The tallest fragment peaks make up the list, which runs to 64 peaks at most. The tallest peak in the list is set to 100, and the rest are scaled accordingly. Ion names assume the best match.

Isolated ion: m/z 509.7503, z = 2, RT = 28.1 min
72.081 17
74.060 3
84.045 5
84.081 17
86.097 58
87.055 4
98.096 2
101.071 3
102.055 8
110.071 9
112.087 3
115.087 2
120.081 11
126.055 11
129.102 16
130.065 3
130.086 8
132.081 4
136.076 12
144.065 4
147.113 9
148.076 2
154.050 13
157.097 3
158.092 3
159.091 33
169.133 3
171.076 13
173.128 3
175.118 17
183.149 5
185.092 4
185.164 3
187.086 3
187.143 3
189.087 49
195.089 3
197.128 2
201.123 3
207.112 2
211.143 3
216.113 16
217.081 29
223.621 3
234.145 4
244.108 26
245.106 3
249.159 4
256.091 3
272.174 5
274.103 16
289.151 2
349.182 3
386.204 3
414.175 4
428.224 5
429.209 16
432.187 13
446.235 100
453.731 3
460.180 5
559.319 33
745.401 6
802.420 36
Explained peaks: 175.118 -> y1 +R; 349.182 -> y3 +SS; 446.235 -> y4 +P; 223.621 -> y4^2; 559.319 -> y5 +I; 745.401 -> y6 +W; 802.420 -> y7 +G; 217.081 -> b2 +SE; 274.103 -> b3 +G; 460.180 -> b4 +W; 158.092 -> y1-NH3; 428.224 -> y4-H2O; 429.209 -> y4-NH3; 256.091 -> b3-H2O; 189.087 -> a2; 432.187 -> a4; 157.097 -> int(PS-CO); 183.149 -> int(IP-CO); 185.092 -> int(PS); 211.143 -> int(IP); 216.113 -> int(GW-CO); 244.108 -> int(GW); 84.045 -> Imm-E-H2O; 86.097 -> Imm-L/I; 102.055 -> Imm-E; 112.087 -> Imm-R-NH3; 159.091 -> Imm-W
Match: SEGWIPSSR
Confidence: very high
PTMs: none
Elemental formula: C44H67N13O15
Calculated mass: 1017.4880 Da
Error: -1.9 ppm
Backbone bonds with an ion: 6 of 8
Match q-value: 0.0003
Source protein: Galactose transporter (GAL2, P13181)

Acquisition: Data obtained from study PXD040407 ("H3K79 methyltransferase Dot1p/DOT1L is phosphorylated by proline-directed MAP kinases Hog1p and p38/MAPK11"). Organism(s): Saccharomyces cerevisiae. The protein sample was treated with trypsin for digestion. MS used: Q Exactive HF.